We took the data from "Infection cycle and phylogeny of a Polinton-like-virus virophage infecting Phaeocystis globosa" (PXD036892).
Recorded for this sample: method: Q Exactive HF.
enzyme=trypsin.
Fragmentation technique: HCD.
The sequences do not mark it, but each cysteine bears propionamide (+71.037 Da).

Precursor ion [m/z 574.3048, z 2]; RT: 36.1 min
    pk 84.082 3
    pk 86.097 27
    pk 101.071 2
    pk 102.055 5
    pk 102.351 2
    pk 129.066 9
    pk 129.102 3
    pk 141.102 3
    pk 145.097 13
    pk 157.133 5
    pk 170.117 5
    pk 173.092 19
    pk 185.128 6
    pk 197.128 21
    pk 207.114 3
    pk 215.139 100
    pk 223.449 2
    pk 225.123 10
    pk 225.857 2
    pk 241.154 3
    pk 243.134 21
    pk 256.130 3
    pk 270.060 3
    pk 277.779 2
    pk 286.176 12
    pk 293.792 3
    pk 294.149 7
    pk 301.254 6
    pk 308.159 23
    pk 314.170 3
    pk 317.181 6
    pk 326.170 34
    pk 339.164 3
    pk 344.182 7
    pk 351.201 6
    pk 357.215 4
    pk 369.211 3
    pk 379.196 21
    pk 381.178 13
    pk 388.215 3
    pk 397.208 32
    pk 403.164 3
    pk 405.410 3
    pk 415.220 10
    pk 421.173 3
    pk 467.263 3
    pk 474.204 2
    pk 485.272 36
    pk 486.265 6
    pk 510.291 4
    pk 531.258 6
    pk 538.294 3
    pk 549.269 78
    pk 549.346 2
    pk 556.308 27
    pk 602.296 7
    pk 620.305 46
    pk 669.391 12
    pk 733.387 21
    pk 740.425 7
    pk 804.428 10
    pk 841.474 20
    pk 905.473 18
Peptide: EITALAPASM[+15.9949]K
How sure: 65%
Also possible: ELTALAPASM[+15.9949]K (confidence 35%)
What each peak is under the best match: 215.139: a2 | 549.269: y5 | 620.305: y6 | 485.272: y5-CH4SO | 326.170: b3-H2O | 397.208: b4-H2O | 86.097: Imm-L/I | 556.308: y6-CH4SO | 243.134: b2 | 733.387: y7 | 841.474: y9-CH4SO | 173.092: TA internal | 905.473: y9 | 381.178: y3 | 145.097: TA-CO internal | 669.391: y7-CH4SO | 286.176: ITA internal | 804.428: y8 | 415.220: b4 | 225.123: b2-H2O | 344.182: b3 | 602.296: y6-H2O | 294.149: y2 | 740.425: y8-CH4SO | 317.181: y3-CH4SO | 531.258: y5-H2O | 185.128: AL internal | 102.055: a1 | 157.133: AL-CO internal | 510.291: b5-H2O | 357.215: TALA internal | 403.164: PASM[+15.9949] internal | 129.102: y1-H2O | 256.130: PAS internal | 84.082: Imm-K-NH3